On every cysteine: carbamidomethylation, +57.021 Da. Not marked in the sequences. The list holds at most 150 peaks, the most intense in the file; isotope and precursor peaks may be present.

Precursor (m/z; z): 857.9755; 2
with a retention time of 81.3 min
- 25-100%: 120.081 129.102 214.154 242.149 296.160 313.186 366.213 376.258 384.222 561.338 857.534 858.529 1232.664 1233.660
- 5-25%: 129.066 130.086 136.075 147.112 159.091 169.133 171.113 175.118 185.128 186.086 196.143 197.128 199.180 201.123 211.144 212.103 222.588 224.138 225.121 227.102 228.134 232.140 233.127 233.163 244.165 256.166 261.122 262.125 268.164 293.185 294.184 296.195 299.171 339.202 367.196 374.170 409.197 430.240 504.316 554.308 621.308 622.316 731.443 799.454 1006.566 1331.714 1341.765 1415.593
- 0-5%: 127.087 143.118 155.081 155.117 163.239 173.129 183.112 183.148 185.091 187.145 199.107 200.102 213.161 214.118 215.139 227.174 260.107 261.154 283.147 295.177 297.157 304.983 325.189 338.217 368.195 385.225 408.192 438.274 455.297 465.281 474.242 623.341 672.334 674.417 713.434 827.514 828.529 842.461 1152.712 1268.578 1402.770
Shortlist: {"QLAAVPEFQGLGPLFK": "confident"}
PTMs: none
Chemical formula: C82H127N19O21
Calculated mass: 1713.9454 Da
Error: -5.2 ppm
Intensity explained: 55%
Cleavages seen: 11 of 15
Protein match: Coatomer subunit gamma-1 (Copg1, Q9QZE5)
Residues: 616-631
Neutral mass: 1713.936 Da
Stretches of unproven order: Q1-L2, P6-E7, F8-Q9, P13-L14
Matched peaks: imm(F) = 120.081; int(GP-CO) = 127.087; y1-H2O = 129.102; y1-NH3 = 130.086; int(AV-CO) = 143.118; y1 = 147.112; int(GP) = 155.081; int(VP-CO) = 169.133; int(AV) = 171.113; int(PL-CO) = 183.148; int(LA) = 185.128; int(QG) = 186.086; int(VP) = 197.128; int(PE-CO) = 199.107; int(PL) = 211.144; a2 = 214.154; b2-H2O = 224.138; b2-NH3 = 225.121; int(PE) = 227.102; int(GLG) = 228.134; b2 = 242.149; int(LAA) = 256.166; int(AVP) = 268.164; y2 = 294.184; b3-H2O = 295.177; b3-NH3 = 296.160; int(QGL) = 299.171; b3 = 313.186; int(AAVP) = 339.202; b4-H2O = 366.213; b4-NH3 = 367.196; int(PEF) = 374.170; b4 = 384.222; b4 13C = 385.225; b5-H2O = 465.281; y4 = 504.316; y5 = 561.338; int(PEFQGL) = 672.334; y6 = 674.417; y7 = 731.443; y9 = 1006.566; y11 = 1232.664; y11 13C = 1233.660; y13 = 1402.770

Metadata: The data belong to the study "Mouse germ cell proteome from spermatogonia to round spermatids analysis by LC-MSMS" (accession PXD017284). The sample derives from Mus musculus. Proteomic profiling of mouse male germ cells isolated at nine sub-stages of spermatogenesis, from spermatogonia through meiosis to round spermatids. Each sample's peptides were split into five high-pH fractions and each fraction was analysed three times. The enzyme used for digestion was trypsin. Acquisition: HCD on Q Exactive HF.